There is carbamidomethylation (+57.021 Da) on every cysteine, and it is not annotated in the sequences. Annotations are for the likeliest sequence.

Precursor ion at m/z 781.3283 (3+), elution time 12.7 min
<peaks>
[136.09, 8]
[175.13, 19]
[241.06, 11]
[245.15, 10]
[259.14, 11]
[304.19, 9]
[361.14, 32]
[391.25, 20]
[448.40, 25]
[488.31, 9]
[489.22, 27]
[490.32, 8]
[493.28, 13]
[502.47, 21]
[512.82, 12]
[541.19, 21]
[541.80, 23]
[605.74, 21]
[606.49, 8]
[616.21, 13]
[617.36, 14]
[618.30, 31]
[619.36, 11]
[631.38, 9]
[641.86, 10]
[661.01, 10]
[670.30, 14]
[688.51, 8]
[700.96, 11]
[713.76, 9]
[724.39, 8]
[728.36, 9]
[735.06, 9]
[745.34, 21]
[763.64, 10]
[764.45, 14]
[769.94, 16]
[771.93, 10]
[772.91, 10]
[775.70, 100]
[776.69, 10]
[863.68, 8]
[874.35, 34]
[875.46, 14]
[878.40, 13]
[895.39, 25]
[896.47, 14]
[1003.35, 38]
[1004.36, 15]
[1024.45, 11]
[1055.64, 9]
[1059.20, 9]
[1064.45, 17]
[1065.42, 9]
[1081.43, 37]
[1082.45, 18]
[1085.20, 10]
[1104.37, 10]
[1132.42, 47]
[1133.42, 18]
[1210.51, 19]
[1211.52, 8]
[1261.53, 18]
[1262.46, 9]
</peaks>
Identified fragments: imm Y (136.09) | y1 (175.13) | y4^2 (245.15) | y2 (304.19) | y3 (361.14) | y6^2 (391.25) | y7^2 (448.40) | y4 (489.22) | y4+i (490.32) | b8^2 (502.47) | y8^2 (512.82) | y9^2 (541.19) | y10^2 (605.74) | b5 (616.21) | y5 (618.30) | y5+i (619.36) | b10^2 (631.38) | y11^2 (670.30) | b12^2 (724.39) | y12^2 (735.06) | b6 (745.34) | prec-H2O^3 (775.70) | y14^2 (863.68) | b7 (874.35) | b7+i (875.46) | y7-NH3 (878.40) | y7 (895.39) | y7+i (896.47) | b8 (1003.35) | b8+i (1004.36) | y8 (1024.45) | y9 (1081.43) | y9+i (1082.45) | b9 (1132.42) | b9+i (1133.42) | y10 (1210.51) | y10+i (1211.52) | b10 (1261.53) | b10+i (1262.46)
Sequence: SQREDEEEEEGENYQ[Deamidated]KGER
Estimated confidence: 95%
Other possibilities: none in contention
PTMs: deamidation on Q15; Calculated mass: 2340.9578 Da; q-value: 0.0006; Species: Homo sapiens; Neutral mass: 2340.963 Da; Stretches of unproven order: S1-D5

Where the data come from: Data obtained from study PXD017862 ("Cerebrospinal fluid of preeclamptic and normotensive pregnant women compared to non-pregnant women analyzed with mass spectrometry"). Sampled organism(s): Homo sapiens. The study asks whether pregnancy-related proteins in cerebrospinal fluid are associated with preeclampsia. CSF collected at spinal anesthesia from preeclamptic women, normotensive pregnant women and non-pregnant women was compared by label-free proteomics. Conditions of this sample: material: cerebrospinal fluid; clinical group: non-pregnant. The digestion used trypsin. Instrument: Orbitrap Fusion Lumos; fragmentation: HCD. The fragment scans are low resolution (about ±0.5 m/z).